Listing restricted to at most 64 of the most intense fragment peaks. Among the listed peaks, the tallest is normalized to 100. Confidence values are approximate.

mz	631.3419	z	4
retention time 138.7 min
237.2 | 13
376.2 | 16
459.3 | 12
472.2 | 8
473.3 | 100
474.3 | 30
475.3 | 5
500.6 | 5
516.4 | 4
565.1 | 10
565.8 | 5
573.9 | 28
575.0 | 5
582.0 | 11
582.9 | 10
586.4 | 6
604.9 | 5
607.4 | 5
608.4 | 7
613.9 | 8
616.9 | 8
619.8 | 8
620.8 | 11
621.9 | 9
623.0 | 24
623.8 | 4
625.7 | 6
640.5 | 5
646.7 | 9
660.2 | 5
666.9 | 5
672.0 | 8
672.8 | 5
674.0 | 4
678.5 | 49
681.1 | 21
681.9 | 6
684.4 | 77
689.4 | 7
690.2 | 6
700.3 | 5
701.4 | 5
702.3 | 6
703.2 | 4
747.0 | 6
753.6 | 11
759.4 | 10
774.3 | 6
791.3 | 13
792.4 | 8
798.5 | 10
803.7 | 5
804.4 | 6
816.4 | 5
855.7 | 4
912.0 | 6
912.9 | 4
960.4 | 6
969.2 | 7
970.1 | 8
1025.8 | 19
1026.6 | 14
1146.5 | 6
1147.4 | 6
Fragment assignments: y1 +K[TMT6plex] 376.2; y2 +P 473.3; y2++ 237.2; y3 +L 586.4; y4 +N 700.3; y8++ 582.0; y12++ 803.7; b2 +[TMT6plex]-EI 472.2; b4 +TQ 701.4; b5 +D 816.4; b6++ +T 459.3; b8 +ND 1146.5; b8++ 573.9; b10++ +IT 681.1; b15++ 969.2; b4-NH3 684.4; b11-H2O++ 753.6; b16++ or y16++ 1025.8; y2 M+1 474.3; b8 M+1 1147.4
Peptide matches:
1. [TMT6plex]-EITQDTNDITYADLNLPK[TMT6plex] | 0.99
Modified residues: a TMT 6/10/11-plex tag on the N-terminus and a TMT 6/10/11-plex tag on K18
Monoisotopic mass: 2521.3317 Da
Mass error: +2.7 ppm
Explained intensity: 52%
Backbone bonds with an ion: 10 of 17
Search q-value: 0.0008
Protein: Tyrosine-protein phosphatase non-receptor type substrate 1 (SIRPA, P78324)
Species: Homo sapiens
Observed mass: 2521.338 Da

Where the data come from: The analysed material came from Homo sapiens. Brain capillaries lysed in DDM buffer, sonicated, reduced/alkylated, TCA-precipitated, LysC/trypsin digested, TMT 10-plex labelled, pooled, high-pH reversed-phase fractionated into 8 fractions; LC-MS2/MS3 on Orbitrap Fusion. The peptides come from proteins digested with trypsin. Mass spectrometer Orbitrap Fusion, fragmentation CID. Fragments were measured at unit resolution, so match them within 0.5 m/z.